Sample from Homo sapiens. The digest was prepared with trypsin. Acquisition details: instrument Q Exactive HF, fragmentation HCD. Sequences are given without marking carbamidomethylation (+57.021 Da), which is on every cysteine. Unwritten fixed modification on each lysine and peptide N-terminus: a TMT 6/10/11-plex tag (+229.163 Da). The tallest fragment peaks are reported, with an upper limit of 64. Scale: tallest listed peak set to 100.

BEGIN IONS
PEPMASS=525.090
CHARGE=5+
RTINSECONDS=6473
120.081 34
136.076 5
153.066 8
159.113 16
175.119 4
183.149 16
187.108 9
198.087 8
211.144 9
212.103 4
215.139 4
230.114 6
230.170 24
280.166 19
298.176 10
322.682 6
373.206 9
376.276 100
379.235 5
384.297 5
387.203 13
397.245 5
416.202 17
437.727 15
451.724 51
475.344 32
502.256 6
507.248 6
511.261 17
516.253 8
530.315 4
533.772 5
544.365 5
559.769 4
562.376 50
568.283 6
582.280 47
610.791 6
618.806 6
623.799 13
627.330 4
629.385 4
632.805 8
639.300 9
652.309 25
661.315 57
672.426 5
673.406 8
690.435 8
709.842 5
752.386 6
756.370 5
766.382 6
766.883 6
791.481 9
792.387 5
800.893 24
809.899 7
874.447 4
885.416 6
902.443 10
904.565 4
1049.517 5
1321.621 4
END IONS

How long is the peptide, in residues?
A total of 19 residues.

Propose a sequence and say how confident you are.
  REEEEFNTGPLSVLTQSVK | 99%

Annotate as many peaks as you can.
376.28 y1 +K
475.34 y2 +V
562.38 y3 +S
690.44 y4 +Q
791.48 y5 +T
904.57 y6 +L
322.68 b3++ +REE
387.20 b4++ +E
902.44 b5 +E
451.72 b5++
1049.52 b6 +F
582.28 b7++ +N
632.81 b8++ +T
1321.62 b9 +G
661.32 b9++
709.84 b10++ +P
766.38 b11++ +L
809.90 b12++ +S
544.37 y3-H2O
672.43 y4-H2O
673.41 y4-NH3
627.33 b3-NH3
756.37 b4-NH3
885.42 b5-NH3
516.25 b6-H2O++
623.80 b8-H2O++
652.31 b9-H2O++
800.89 b12-H2O++
874.45 a5
159.11 internal SV-CO
183.15 internal PL-CO
187.11 internal SV
211.14 internal PL
212.10 internal TQ-H2O
215.14 internal LT
230.11 internal TQ
280.17 internal PLS-H2O
298.18 internal PLS
397.25 internal PLSV
120.08 imm(F)
230.17 intact tag
766.88 b11++ M+1

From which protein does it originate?
Small nuclear ribonucleoprotein Sm D2 (SNRPD2, P62316), residues 19 to 37.

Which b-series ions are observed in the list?
b3, b4, b5, b6, b7, b8, b9, b10, b11 and b12.

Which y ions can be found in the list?
y1, y2, y3, y4, y5 and y6.

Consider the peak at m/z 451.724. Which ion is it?
Identity of m/z 451.724: b5++ - the first 5 residues (REEEE), charge 2+.